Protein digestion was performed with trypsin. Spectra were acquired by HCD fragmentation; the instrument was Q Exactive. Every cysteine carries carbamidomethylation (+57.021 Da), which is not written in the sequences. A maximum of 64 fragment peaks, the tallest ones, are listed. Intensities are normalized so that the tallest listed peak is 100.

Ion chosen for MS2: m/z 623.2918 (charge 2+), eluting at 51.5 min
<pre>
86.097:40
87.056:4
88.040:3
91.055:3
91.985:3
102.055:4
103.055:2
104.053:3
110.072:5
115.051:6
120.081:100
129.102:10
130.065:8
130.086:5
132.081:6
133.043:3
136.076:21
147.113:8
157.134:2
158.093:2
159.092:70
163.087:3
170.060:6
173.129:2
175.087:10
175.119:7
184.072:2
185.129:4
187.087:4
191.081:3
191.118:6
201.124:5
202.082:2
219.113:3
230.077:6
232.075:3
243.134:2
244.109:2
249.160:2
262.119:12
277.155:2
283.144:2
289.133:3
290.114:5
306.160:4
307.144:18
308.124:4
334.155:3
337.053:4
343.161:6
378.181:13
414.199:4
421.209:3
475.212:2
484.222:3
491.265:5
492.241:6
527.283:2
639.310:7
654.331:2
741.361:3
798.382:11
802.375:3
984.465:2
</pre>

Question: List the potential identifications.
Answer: (+43.01)-AFWGSYLACK (very likely, 90%)

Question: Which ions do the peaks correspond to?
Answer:
- y1, 147.113
- y2, 307.144
- y3, 378.181
- y4, 491.265
- y5, 654.331
- y6, 741.361
- y7, 798.382
- y8, 984.465
- b1, 115.051
- b2, 262.119
- y1-H2O, 129.102
- y1-NH3, 130.086
- y2-H2O, 289.133
- y2-NH3, 290.114
- y8-NH3²⁺, 484.222
- b2-H2O, 244.109
- a1, 87.056
- internal LA-CO, 157.134
- internal LA, 185.129
- internal AC, 232.075
- internal YL-CO, 249.160
- internal YL, 277.155
- internal FW-CO, 306.160
- internal GSY, 308.124
- internal FW, 334.155
- internal GSYL, 421.209
- immonium L/I, 86.097
- immonium F, 120.081
- immonium C(cam), 133.043
- immonium Y, 136.076
- immonium W, 159.092

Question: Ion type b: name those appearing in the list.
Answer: b1 and b2.

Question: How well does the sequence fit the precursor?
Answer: m/z calculated: 623.2897. Resulting error: +3.4 ppm.